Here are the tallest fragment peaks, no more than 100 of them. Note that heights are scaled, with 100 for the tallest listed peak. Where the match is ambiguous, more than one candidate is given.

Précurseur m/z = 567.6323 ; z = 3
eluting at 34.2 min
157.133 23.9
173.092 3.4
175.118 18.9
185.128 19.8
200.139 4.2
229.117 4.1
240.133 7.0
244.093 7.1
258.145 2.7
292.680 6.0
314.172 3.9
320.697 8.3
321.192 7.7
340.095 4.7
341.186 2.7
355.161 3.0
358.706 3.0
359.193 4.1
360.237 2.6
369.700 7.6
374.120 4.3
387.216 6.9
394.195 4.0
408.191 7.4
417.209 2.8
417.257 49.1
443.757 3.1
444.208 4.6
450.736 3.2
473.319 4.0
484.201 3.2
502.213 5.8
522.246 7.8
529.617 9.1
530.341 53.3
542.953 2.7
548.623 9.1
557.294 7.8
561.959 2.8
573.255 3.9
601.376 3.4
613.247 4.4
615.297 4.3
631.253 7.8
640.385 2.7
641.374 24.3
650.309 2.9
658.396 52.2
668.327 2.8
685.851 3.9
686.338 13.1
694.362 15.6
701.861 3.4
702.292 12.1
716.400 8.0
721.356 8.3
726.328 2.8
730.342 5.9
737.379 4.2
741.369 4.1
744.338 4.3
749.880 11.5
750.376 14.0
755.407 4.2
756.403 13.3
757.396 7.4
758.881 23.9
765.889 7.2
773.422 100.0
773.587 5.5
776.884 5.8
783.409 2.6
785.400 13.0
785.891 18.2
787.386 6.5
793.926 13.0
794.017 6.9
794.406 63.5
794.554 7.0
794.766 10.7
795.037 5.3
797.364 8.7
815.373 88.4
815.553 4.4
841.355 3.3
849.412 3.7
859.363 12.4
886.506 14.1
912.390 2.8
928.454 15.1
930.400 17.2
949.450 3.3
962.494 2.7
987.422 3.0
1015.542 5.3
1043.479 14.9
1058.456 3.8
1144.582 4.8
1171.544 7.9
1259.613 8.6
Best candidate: IAEKDEEIDQLK[GG]R (firm)
Modified residues: a diglycine remnant of ubiquitin on K12; Molecular formula: C71H121N21O27; Mass error: +0.6 ppm; Bond coverage: 12 of 12; Measured neutral mass: 1699.875 Da
Peaks accounted for: y1+ (175.118); y2+ (417.257); y3+ (530.341); y4+ (658.396); y5+ (773.422); y5++ (387.216); y6+ (886.506); y6++ (443.757); y7+ (1015.542); y8+ (1144.582); y9+ (1259.613); y10++ (694.362); y11++ (758.881); y12++ (794.406); b2+ (185.128); b3+ (314.172); b5+ (557.294); b6+ (686.338); b7+ (815.373); b7++ (408.191); b8+ (928.454); b9+ (1043.479); b9++ (522.246); b10+ (1171.544); y4-H2O+ (640.385); y4-NH3+ (641.374); y4-NH3++ (321.192); y5-H2O+ (755.407); y5-NH3+ (756.403); y10-NH3++ (685.851); y11-H2O++ (749.880); y11-NH3++ (750.376); y12-H2O++ (785.400); y12-NH3++ (785.891); b6-H2O+ (668.327); b7-H2O+ (797.364); a2+ (157.133); a7+ (787.386); precursor-NH3+++ (561.959); int ID (229.117); int EK-H2O (240.133); int DQ (244.093); int EK (258.145); int DEE (374.120); int AEKD (444.208); int EKDE (502.213)

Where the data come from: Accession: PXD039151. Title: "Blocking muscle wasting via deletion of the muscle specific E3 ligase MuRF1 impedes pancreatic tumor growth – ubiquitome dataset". The sample was sourced from Mus musculus. Experimental condition: material: tibialis anterior muscle (pooled); extract: diGly (K-ε-GG) ubiquitin remnant peptide enrichment. Protease used: trypsin. Which instrument and fragmentation? Orbitrap Fusion Lumos and HCD.